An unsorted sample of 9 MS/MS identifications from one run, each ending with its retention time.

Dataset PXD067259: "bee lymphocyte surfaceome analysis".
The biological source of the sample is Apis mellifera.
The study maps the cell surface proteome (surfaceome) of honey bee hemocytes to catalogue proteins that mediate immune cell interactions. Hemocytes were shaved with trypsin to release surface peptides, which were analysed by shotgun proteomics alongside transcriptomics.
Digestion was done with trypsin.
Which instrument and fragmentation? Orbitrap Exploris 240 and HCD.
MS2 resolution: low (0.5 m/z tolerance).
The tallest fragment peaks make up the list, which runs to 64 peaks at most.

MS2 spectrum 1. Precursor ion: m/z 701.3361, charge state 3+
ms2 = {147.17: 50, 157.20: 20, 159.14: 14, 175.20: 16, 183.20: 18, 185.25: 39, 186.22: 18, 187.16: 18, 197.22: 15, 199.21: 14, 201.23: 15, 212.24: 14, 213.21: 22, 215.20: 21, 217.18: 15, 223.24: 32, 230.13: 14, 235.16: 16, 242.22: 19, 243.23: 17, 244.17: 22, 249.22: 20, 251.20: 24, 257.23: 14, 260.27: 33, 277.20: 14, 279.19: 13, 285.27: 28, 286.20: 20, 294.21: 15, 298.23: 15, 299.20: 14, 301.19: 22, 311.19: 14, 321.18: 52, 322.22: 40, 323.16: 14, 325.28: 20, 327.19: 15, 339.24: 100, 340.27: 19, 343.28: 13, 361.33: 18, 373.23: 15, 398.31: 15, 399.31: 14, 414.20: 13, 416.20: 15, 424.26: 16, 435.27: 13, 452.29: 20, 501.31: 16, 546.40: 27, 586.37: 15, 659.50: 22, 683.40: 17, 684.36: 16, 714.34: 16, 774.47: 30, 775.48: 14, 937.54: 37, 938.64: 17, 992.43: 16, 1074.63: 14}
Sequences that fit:
#1 SNHIGNEEFHYDIGQTIK, high
Fragment assignments: y1 147.17 | y2 260.27 | y3 361.33 | y5 546.40 | y6 659.50 | y7 774.47 | y8 937.54 | y9 1074.63 | b3 339.24 | b4 452.29 | y2-H2O 242.22 | y3-H2O 343.28 | b3-H2O 321.18 | b4-NH3 435.27 | a3 311.19 | a4 424.26 | y7 M+1 775.48 | y8 M+1 938.64
Recorded at 27.9 min

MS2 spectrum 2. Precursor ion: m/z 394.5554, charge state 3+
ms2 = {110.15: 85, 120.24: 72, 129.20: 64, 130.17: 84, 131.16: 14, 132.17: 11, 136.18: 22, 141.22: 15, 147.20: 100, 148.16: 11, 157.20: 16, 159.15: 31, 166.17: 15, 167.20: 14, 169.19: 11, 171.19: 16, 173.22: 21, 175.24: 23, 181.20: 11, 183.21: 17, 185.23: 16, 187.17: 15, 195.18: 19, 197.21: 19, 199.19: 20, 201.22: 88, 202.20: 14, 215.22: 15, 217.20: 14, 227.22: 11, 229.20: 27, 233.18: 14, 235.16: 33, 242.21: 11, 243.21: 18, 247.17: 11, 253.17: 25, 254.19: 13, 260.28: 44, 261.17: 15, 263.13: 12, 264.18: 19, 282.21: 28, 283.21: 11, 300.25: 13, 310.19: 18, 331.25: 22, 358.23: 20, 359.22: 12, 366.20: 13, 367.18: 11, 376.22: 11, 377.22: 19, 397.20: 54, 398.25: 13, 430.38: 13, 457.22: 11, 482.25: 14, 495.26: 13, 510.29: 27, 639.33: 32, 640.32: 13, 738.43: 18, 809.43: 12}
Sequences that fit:
#1 ISGHDIEVAIK, high
Fragment assignments: y1 147.20 | y2 260.28 | y3 331.25 | y4 430.38 | b2 201.22 | b5 510.29 | y1-H2O 129.20 | y2-H2O 242.21 | y2-NH3 243.21 | b2-H2O 183.21 | a2 173.22 | immonium H 110.15
Recorded at 21.2 min

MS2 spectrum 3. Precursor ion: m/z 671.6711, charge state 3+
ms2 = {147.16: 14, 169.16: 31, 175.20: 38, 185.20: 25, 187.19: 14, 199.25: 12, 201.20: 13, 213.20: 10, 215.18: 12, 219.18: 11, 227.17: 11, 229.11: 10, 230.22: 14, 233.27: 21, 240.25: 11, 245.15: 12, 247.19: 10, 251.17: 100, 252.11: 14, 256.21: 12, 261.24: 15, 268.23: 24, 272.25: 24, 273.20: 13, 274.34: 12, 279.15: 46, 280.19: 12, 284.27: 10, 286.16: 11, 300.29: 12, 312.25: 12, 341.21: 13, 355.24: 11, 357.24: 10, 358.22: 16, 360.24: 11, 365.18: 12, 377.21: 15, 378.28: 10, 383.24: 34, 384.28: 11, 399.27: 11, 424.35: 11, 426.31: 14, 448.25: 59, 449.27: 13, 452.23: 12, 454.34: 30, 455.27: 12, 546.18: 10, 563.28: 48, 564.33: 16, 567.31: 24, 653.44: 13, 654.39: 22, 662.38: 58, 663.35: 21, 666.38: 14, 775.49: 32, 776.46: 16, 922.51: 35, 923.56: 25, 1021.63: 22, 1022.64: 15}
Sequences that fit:
#1 DYFPAVDAIVFLVDASDR, high
Fragment assignments: y1 175.20 | y3 377.21 | y4 448.25 | y5 563.28 | y6 662.38 | y7 775.49 | y8 922.51 | y9 1021.63 | b2 279.15 | b3 426.31 | y3-NH3 360.24 | a2 251.17 | y4 M+1 449.27 | y5 M+1 564.33 | y6 M+1 663.35 | y7 M+1 776.46 | y8 M+1 923.56 | y9 M+1 1022.64
Recorded at 51.6 min

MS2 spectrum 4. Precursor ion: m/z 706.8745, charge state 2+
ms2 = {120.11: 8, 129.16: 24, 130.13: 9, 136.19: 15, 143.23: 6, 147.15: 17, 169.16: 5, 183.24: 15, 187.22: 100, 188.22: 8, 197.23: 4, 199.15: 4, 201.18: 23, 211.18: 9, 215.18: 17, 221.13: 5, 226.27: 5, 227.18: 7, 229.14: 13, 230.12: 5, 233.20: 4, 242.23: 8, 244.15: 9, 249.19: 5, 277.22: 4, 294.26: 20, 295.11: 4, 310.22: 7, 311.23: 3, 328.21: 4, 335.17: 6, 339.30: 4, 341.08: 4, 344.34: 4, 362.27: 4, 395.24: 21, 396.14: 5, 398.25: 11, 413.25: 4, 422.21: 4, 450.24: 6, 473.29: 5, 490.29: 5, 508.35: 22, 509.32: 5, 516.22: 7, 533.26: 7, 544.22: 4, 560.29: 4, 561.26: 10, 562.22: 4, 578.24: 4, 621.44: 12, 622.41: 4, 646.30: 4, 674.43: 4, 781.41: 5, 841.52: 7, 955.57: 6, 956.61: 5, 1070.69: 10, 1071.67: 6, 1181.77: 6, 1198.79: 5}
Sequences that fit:
#1 TLQDNGYILTFK, high
Fragment assignments: y1 147.15 | y2 294.26 | y3 395.24 | y4 508.35 | y5 621.44 | y7 841.52 | y8 955.57 | y9 1070.69 | y10 1198.79 | b2 215.18 | y1-H2O 129.16 | y2-NH3 277.22 | y4-H2O 490.29 | b2-H2O 197.23 | a2 187.22 | a5 544.22 | immonium F 120.11 | immonium Y 136.19 | y3 M+1 396.14 | y4 M+1 509.32 | y5 M+1 622.41 | y9 M+1 1071.67
Recorded at 36.5 min

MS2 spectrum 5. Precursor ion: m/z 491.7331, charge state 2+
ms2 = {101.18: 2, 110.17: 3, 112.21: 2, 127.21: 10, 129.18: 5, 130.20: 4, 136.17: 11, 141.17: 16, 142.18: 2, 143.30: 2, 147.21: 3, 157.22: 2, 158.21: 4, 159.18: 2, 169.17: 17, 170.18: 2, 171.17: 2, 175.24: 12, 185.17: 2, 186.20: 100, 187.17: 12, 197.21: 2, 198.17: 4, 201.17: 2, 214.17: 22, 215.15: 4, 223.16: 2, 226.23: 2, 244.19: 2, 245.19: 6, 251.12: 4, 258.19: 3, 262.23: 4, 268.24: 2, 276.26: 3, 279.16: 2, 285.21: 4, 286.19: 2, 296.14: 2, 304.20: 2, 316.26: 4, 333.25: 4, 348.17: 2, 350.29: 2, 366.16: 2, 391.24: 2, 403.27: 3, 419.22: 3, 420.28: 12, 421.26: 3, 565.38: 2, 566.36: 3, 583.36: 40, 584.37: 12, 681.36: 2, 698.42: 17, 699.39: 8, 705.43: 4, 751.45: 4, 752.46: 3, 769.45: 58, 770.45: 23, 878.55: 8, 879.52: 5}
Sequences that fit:
#1 NVADYSASR, high
Fragment assignments: y1 175.24 | y2 262.23 | y3 333.25 | y4 420.28 | y5 583.36 | y6 698.42 | y7 769.45 | b2 214.17 | b3 285.21 | y1-H2O 157.22 | y1-NH3 158.21 | y2-NH3 245.19 | y3-NH3 316.26 | y4-NH3 403.27 | y5-H2O 565.38 | y5-NH3 566.36 | y7-H2O 751.45 | b2-NH3 197.21 | b3-NH3 268.24 | a2 186.20 | immonium Y 136.17 | y4 M+1 421.26 | y5 M+1 584.37 | y6 M+1 699.39 | y7 M+1 770.45
Recorded at 8.3 min

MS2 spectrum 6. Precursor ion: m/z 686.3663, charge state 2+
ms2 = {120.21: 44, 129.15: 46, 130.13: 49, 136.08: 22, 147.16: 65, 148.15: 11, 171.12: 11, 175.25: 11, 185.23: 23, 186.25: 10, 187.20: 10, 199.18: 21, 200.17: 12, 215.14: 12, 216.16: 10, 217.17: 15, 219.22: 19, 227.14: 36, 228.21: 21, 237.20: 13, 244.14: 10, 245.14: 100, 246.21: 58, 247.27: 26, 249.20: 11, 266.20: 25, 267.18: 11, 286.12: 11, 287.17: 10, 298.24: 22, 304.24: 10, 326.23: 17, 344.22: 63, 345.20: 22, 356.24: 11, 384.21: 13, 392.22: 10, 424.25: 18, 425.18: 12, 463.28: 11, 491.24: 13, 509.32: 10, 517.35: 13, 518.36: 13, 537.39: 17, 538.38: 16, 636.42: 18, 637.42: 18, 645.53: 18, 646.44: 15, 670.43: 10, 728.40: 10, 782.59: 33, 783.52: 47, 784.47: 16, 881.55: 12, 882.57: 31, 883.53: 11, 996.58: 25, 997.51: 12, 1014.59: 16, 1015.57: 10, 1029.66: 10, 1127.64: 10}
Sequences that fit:
#1 EDVFVHQSAIVK, high
Fragment assignments: y1 147.16 | y5 517.35 | y6 645.53 | y7 782.59 | y8 881.55 | y10 1127.64 | b2 245.14 | b3 344.22 | b4 491.24 | y1-H2O 129.15 | y1-NH3 130.13 | b2-H2O 227.14 | b3-H2O 326.23 | b9-NH3 996.58 | a2 217.17 | a4 463.28 | immonium F 120.21 | b9-NH3 M+1 997.51
Recorded at 20.4 min

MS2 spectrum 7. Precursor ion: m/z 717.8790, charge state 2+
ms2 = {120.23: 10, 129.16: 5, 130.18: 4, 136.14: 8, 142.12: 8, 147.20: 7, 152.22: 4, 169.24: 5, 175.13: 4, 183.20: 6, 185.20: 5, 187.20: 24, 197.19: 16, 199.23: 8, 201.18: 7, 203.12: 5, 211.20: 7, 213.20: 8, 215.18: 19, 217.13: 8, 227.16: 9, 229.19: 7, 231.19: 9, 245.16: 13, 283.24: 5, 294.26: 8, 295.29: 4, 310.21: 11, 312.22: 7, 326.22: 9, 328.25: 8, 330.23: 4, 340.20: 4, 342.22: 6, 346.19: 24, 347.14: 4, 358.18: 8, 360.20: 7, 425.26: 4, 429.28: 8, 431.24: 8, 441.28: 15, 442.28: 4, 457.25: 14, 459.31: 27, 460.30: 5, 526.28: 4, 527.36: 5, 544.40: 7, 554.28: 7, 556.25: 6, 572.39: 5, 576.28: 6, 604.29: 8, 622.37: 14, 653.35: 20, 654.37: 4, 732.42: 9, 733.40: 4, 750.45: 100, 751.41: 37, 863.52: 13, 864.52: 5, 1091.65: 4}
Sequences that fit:
#1 LTEDILPPDFFK, high
Fragment assignments: y1 147.20 | y2 294.26 | y4 556.25 | y5 653.35 | y6 750.45 | y7 863.52 | y9 1091.65 | b2 215.18 | b4 459.31 | b5 572.39 | y1-H2O 129.16 | y6-H2O 732.42 | b2-H2O 197.19 | b3-H2O 326.22 | b5-H2O 554.28 | a2 187.20 | a4 431.24 | a5 544.40 | y3 or b4-H2O 441.28 | immonium F 120.23 | b4 M+1 460.30 | y5 M+1 654.37 | y6 M+1 751.41 | y7 M+1 864.52
Recorded at 48.1 min

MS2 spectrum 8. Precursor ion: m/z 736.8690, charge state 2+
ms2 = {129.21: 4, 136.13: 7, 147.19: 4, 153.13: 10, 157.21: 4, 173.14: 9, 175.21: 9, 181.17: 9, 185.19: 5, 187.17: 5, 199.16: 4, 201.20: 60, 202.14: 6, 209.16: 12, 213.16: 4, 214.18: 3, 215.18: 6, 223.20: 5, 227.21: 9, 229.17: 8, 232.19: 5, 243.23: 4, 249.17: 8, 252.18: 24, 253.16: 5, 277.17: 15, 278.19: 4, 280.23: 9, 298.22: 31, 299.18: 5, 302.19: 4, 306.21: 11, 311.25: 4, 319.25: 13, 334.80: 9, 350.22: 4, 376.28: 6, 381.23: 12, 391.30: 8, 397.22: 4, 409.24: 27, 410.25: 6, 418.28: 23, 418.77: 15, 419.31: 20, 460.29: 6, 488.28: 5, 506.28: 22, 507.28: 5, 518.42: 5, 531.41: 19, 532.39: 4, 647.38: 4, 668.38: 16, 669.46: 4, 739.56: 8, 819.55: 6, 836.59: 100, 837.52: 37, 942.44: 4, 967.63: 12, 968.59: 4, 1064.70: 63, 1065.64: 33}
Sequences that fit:
#1 (-17.03)-QPAEPMPAHIVSGR, high
Fragment assignments: y1 175.21 | y2 232.19 | y3 319.25 | y4 418.28 | y5 531.41 | y6 668.38 | y7 739.56 | y8 836.59 | y8 2+ 418.77 | y9 967.63 | y10 1064.70 | b2 209.16 | b3 280.23 | b4 409.24 | b5 506.28 | b9 942.44 | y1-H2O 157.21 | y2-NH3 215.18 | y3-NH3 302.19 | y8-NH3 819.55 | b4-H2O 391.30 | b5-H2O 488.28 | a2 181.17 | a3 252.18 | a4 381.23 | b4 M+1 410.25 | b5 M+1 507.28 | y5 M+1 532.39 | y6 M+1 669.46 | y8 M+1 837.52 | y9 M+1 968.59 | y10 M+1 1065.64
Recorded at 25.3 min

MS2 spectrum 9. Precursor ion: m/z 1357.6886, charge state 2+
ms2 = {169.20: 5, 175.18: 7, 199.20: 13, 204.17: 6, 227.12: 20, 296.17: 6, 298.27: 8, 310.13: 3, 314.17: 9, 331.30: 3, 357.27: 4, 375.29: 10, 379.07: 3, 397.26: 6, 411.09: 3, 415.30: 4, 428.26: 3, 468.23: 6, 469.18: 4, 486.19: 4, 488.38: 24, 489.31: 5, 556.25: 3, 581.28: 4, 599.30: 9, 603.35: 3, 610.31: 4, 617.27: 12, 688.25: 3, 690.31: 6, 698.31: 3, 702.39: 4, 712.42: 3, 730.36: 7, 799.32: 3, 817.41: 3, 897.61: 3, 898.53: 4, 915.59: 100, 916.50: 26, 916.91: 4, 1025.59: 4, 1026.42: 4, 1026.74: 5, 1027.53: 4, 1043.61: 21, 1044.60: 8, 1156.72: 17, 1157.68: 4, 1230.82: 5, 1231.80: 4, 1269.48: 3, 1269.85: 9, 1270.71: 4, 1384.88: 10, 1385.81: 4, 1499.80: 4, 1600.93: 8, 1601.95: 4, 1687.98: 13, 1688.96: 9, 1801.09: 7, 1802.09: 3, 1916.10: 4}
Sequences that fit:
#1 LLAPESTSDLSTDDLLQPQSDISIR, high
Fragment assignments: y1 175.18 | y3 375.29 | y4 488.38 | y5 603.35 | y6 690.31 | y8 915.59 | y9 1043.61 | y10 1156.72 | y11 1269.85 | y12 1384.88 | y13 1499.80 | y14 1600.93 | y15 1687.98 | y16 1801.09 | y17 1916.10 | b2 227.12 | b3 298.27 | b7 712.42 | y3-H2O 357.27 | y8-H2O 897.61 | y8-NH3 898.53 | y9-H2O 1025.59 | y9-NH3 1026.74 | a2 199.20 | y4 M+1 489.31 | y8 M+1 916.50 | y9 M+1 1044.60 | y10 M+1 1157.68 | y11 M+1 1270.71 | y12 M+1 1385.81 | y14 M+1 1601.95 | y15 M+1 1688.96 | y16 M+1 1802.09
Recorded at 47.1 min